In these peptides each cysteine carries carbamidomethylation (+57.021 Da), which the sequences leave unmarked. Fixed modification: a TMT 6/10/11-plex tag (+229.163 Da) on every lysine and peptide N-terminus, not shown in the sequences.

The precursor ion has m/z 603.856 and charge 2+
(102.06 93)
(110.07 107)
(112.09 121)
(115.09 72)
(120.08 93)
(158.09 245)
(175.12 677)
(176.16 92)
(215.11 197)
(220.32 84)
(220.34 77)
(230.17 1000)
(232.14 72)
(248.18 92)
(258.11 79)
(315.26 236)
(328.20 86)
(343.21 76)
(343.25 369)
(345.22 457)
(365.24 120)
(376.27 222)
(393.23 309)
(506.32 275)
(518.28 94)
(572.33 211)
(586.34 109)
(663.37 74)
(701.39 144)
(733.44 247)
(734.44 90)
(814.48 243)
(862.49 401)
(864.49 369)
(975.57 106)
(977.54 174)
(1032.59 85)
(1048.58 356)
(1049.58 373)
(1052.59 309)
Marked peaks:
imm(E)	102.06
imm(R-17)	112.09
y1-17	158.09
y1	175.12
y2-17	215.11
tag ion	230.17
y2	232.14
internal-QE	258.11
y3-17	328.20
y3	345.22
a1	365.24
b1	393.23
b2	506.32
y6	701.39
b4	733.44
y7	814.48
b5	862.49
b6	975.57
b7	1032.59
Putative peptide: YLVQELGR (0.99)
Molecular formula: C52[13C]4H92N13[15N]O15
Calculated mass: 1205.6971 Da
Cleavages seen: 6 of 7
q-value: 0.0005
Species: Oceanidesulfovibrio marinus
Observed mass: 1205.697 Da
Residues the ladder does not order: V3-Q4

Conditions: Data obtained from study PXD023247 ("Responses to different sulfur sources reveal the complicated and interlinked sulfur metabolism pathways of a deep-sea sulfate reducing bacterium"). The sample was taken from Oceanidesulfovibrio marinus. The proteins had been digested by trypsin. Acquisition: HCD on Q Exactive Plus.